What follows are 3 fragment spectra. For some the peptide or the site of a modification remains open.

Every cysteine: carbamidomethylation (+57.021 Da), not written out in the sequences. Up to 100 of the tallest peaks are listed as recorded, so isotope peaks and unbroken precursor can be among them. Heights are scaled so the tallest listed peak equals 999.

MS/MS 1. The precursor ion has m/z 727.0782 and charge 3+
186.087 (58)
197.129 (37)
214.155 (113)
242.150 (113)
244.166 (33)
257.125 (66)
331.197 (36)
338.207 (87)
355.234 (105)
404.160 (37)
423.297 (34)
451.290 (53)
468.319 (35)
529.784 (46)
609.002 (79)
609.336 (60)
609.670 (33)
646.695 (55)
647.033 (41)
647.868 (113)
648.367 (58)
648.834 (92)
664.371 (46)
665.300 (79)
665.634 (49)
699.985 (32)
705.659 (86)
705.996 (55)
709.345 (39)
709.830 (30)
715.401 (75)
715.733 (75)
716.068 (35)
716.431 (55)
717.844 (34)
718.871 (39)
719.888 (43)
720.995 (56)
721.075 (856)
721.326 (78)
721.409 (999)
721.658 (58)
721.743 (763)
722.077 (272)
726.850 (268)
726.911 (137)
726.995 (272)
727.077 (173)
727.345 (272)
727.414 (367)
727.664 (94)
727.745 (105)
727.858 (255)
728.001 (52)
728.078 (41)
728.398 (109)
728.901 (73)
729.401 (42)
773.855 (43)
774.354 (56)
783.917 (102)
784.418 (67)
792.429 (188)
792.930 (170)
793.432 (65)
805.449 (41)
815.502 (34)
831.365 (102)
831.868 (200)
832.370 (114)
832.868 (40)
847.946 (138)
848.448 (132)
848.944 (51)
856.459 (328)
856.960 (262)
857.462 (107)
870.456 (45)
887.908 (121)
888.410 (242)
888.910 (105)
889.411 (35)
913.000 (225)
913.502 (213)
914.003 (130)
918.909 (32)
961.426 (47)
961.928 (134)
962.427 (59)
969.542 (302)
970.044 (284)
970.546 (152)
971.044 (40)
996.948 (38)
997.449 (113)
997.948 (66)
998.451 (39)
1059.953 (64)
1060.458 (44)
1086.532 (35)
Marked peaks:
  244.166 y2
  331.197 y3
  716.431 y7
  815.502 y8
  664.371 y12^2
  792.429 y14^2
  856.459 y15^2
  913.000 y16^2
  609.002 y16^3
  969.542 y17^2
  646.695 y17^3
  242.150 b2
  355.234 b3
  468.319 b4
  719.888 y13-NH3^2
  783.917 y14-NH3^2
  847.946 y15-NH3^2
  338.207 b3-NH3
  451.290 b4-NH3
  214.155 a2
  721.075 precursor-H2O^3
  727.077 precursor^3
  257.125 QQ internal
  609.336 y16^3+i
  609.670 y16^3+2i
  647.033 y17^3+i
  721.409 precursor-H2O^3+i
  721.743 precursor-H2O^3+2i
  722.077 precursor-H2O^3+3i
  727.414 precursor^3+i
  727.745 precursor^3+2i
  728.078 precursor^3+3i
  784.418 y14-NH3^2+i
  792.930 y14^2+i
  793.432 y14^2+2i
  848.448 y15-NH3^2+i
  848.944 y15-NH3^2+2i
  856.960 y15^2+i
  857.462 y15^2+2i
  913.502 y16^2+i
  914.003 y16^2+2i
  970.044 y17^2+i
  970.546 y17^2+2i
  971.044 y17^2+3i
Peptide call: QLLLQQQQQQQVSGLKSPK - 99%

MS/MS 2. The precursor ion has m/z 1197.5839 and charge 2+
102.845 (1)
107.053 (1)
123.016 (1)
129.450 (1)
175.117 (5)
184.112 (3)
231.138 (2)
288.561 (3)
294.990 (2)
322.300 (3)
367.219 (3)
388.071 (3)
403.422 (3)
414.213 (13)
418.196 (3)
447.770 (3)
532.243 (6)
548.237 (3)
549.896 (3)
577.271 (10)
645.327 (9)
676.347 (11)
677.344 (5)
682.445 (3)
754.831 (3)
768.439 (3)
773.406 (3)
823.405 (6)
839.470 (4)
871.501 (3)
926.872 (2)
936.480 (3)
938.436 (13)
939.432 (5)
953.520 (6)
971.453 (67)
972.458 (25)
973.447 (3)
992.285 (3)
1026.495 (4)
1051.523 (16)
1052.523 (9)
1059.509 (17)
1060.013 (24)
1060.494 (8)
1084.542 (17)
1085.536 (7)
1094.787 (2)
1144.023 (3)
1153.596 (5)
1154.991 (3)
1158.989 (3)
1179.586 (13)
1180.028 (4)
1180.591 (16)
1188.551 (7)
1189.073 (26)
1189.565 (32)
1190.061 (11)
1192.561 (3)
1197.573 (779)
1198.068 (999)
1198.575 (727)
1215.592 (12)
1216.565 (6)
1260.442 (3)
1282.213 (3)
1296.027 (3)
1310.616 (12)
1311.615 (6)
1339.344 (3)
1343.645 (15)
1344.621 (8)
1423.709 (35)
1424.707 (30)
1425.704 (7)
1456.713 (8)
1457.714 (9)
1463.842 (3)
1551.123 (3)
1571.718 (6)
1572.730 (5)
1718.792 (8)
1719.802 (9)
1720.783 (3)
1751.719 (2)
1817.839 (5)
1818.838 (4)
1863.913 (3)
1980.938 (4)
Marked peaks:
  175.117 y1
  418.196 y3
  532.243 y4
  645.327 y5
  971.453 y8
  1084.542 y9
  1215.592 y10
  1343.645 y11
  1456.713 y12
  1571.718 y13
  1718.792 y14
  1817.839 y15
  1980.938 y16
  1059.509 y17^2
  414.213 b3
  577.271 b4
  676.347 b5
  823.405 b6
  938.436 b7
  1051.523 b8
  1179.586 b9
  1310.616 b10
  1423.709 b11
  1188.551 precursor-H2O^2
  1189.073 precursor-NH3^2
  1197.573 precursor^2
  939.432 b7+i
  972.458 y8+i
  1052.523 b8+i
  1060.013 y17^2+i
  1085.536 y9+i
  1180.591 b9+i
  1189.565 precursor-NH3^2+i
  1190.061 precursor-NH3^2+2i
  1198.068 precursor^2+i
  1198.575 precursor^2+2i
  1311.615 b10+i
  1424.707 b11+i
  1425.704 b11+2i
  1457.714 y12+i
  1572.730 y13+i
  1719.802 y14+i
  1818.838 y15+i
Peptide call: YIHYVFDIQMLPNDLNQDR - 99%

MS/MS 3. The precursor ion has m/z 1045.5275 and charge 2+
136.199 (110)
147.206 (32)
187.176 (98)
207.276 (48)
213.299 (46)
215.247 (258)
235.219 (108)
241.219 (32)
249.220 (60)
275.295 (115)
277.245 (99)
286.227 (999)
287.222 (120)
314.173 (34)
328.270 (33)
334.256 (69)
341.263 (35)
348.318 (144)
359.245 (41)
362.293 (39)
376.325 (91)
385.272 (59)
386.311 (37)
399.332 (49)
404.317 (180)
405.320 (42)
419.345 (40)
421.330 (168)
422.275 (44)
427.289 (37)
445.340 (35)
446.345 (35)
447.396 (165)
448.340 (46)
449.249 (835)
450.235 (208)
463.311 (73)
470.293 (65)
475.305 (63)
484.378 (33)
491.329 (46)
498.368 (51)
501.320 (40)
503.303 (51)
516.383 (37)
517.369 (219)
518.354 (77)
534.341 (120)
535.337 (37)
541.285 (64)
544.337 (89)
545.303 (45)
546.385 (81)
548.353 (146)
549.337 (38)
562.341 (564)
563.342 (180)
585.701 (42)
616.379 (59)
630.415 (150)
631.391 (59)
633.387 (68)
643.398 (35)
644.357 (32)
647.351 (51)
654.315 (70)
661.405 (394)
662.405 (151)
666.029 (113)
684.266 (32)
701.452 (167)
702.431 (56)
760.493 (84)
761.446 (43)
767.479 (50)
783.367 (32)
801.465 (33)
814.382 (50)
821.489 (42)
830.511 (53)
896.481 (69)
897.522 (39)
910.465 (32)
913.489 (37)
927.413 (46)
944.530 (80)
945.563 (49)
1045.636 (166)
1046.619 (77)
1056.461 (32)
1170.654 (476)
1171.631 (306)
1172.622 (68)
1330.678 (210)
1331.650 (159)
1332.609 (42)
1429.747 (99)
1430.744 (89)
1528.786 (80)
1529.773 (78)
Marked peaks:
  1528.786 y14
Peptide call: DVAYIVVCPENEALLEGAK - 60% / something else - 40%

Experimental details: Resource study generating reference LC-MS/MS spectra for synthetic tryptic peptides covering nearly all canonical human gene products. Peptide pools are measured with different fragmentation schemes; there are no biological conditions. Sample details: run type: standard. Fragmentation type: HCD. The sample consists of synthetic peptides.